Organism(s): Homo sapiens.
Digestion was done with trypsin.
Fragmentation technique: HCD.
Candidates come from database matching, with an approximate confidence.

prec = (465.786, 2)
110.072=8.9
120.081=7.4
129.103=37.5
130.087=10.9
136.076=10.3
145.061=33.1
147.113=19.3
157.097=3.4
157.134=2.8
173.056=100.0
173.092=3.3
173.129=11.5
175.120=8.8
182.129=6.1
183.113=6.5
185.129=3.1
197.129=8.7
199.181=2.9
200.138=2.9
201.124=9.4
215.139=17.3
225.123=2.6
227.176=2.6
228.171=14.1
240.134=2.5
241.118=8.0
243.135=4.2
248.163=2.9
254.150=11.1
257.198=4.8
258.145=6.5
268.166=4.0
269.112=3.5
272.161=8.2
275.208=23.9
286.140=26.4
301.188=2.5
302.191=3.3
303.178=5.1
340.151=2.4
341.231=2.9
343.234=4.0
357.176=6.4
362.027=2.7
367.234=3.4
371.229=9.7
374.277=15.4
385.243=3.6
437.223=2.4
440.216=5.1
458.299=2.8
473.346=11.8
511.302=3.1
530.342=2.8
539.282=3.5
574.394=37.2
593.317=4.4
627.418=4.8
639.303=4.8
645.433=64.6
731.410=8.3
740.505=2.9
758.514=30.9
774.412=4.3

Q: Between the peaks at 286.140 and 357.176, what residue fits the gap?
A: Subtraction gives 71.036, which matches the residue mass of alanine (A) (71.037).

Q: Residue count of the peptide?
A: The peptide is 8 residues long.

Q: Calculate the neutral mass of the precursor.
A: Neutral mass: 929.557 Da; formula: (m/z − 1.00728) × 2.

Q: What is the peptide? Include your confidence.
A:
1) [Carbamyl]-EIATVVKK 99%

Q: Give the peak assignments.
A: 129.10 is y1-H2O, 130.09 is y1-NH3, 145.06 is a1, 147.11 is y1, 157.13 is internal IA-CO, 173.06 is b1, 173.09 is internal AT, 173.13 is internal TV-CO, 183.11 is internal TV-H2O, 185.13 is internal IA, 201.12 is internal TV, 228.17 is internal VK, 254.15 is internal ATV-H2O, 257.20 is y2-H2O, 258.15 is a2, 272.16 is internal ATV, 275.21 is y2, 286.14 is b2, 357.18 is b3, 371.23 is internal ATVV, 374.28 is y3, 385.24 is internal IATV, 440.22 is b4-H2O, 473.35 is y4, 539.28 is b5-H2O, 574.39 is y5, 627.42 is y6-H2O, 645.43 is y6, 740.51 is y7-H2O, 758.51 is y7

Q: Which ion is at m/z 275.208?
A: The annotation at m/z 275.208 is y2, which stands for the last 2 residues (KK), charge 1+.

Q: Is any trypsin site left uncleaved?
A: 1 altogether: after K7.